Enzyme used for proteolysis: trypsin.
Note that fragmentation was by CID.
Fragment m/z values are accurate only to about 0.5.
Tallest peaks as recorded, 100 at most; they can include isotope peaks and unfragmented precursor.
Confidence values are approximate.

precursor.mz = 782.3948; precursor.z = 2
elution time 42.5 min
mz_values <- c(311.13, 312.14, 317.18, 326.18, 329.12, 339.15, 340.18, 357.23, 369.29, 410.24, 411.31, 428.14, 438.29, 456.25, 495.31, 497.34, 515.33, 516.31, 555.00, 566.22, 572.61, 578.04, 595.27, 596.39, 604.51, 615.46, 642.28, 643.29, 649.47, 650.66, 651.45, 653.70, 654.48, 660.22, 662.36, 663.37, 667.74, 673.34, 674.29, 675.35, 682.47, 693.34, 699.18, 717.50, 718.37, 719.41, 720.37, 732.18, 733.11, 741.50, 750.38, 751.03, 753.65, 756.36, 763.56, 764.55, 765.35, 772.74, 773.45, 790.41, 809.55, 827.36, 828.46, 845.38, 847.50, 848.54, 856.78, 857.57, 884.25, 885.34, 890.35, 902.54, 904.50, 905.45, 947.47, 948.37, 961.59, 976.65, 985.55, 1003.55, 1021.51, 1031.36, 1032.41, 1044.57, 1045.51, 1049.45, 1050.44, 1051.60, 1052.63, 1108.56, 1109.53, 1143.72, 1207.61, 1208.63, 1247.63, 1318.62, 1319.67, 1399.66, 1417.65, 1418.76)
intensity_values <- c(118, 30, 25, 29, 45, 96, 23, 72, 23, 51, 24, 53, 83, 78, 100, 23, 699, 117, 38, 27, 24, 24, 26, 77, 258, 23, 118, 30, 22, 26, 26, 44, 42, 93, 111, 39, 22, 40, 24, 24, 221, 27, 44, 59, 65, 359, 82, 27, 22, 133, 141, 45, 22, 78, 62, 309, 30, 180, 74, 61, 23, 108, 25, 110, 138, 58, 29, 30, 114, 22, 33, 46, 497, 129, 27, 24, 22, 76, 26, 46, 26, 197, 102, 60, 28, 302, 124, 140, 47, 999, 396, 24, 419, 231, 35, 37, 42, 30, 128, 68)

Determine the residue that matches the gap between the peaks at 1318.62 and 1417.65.
Spacing 99.03 -> valine (V), residue mass 99.07.

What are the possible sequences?
EAGVVGM(ox)GGAGFPTAVK, probability 0.99

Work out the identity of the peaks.
317.18 [y3], 329.12 [a4], 339.15 [b4-H2O], 357.23 [b4], 438.29 [b5-H2O], 456.25 [b5], 495.31 [b6-H2O], 497.34 [y5-H2O], 515.33 [y5], 516.31 [y5 13C], 604.51 [y13²⁺], 642.28 [b7-H2O], 660.22 [b7], 662.36 [y6], 663.37 [y6 13C], 682.47 [y15²⁺], 719.41 [y7], 720.37 [y7 13C], 756.36 [b9-H2O], 790.41 [y8], 827.36 [b10-H2O], 828.46 [b10-H2O 13C], 845.38 [b10], 847.50 [y9], 848.54 [y9 13C], 902.54 [b11], 904.50 [y10], 905.45 [y10 13C], 1021.51 [a12], 1031.36 [b12-H2O], 1032.41 [b12-H2O 13C], 1049.45 [b12], 1050.44 [b12 13C], 1051.60 [y11], 1052.63 [y11 13C], 1108.56 [y12], 1109.53 [y12 13C], 1207.61 [y13], 1208.63 [y13 13C], 1247.63 [b14], 1318.62 [b15], 1399.66 [b16-H2O], 1417.65 [b16], 1418.76 [b16 13C]

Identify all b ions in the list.
b4, b5, b7, b10, b11, b12, b14, b15 and b16.

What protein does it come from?
Ion-translocating oxidoreductase complex subunit C (rnfC, A0A1M6EGY8, Butyrivibrio fibrisolvens), residues 130 to 146.

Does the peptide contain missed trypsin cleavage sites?
No, none.